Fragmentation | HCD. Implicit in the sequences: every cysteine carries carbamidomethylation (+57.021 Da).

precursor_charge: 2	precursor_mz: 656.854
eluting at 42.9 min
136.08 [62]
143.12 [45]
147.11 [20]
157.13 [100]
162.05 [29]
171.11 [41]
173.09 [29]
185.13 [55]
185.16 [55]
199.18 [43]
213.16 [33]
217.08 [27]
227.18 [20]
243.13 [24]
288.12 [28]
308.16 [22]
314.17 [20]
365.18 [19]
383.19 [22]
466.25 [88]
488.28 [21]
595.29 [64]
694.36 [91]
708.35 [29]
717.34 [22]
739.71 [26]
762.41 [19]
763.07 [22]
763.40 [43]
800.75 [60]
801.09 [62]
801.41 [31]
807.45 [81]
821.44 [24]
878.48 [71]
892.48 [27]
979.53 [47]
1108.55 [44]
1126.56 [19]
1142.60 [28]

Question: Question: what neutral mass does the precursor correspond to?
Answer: (m/z − 1.00728) × 2 = 1311.693 Da.

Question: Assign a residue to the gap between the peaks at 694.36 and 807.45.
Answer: Observed difference: 113.09. Matching residue: leucine or isoleucine (L/I). Residue mass: 113.08.

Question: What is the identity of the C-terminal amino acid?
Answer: R = arginine.

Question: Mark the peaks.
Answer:
466.25  y4
595.29  y5 +E
694.36  y6 +V
807.45  y7 +L
878.48  y8 +A
979.53  y9 +T
1142.60  y10 +Y
171.11  b2 +AV
143.12  a2
136.08  Imm-Y

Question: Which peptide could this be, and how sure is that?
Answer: AVYTALVEPHGR
Probability: 99%
Could also be: none close

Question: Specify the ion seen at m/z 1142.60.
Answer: The m/z 1142.60 peak is y10, meaning the last 10 residues (YTALVEPHGR), charge 1+.

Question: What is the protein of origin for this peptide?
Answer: Serine hydroxymethyltransferase, cytosolic (SHMT1, P34896), residues 126 to 137.

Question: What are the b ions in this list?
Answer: b2.